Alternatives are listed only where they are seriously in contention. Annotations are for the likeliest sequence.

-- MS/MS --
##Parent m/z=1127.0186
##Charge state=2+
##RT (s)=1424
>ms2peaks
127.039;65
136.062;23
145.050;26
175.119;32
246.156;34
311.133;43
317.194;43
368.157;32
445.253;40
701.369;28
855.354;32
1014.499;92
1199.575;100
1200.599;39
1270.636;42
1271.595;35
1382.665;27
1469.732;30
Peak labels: 175.119 y1 | 246.156 y2 | 311.133 b3 | 317.194 y3 | 368.157 b4 | 445.253 y4 | 701.369 y6 | 855.354 b9 | 1014.499 y9 | 1199.575 y11 | 1270.636 y12 | 1469.732 y14
Rank 1: (-17.03)-QAQGSQSNAQAGQGQQQQQAAR (0.99)
Intensity explained: 72%
Bond coverage: 12 of 21
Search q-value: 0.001
Residues the ladder does not order: Q1-Q3, S5-N8, G12-Q13, G14-Q16

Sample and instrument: The sample derives from Drosophila melanogaster. The proteins had been digested by trypsin. Acquired on Q Exactive with HCD.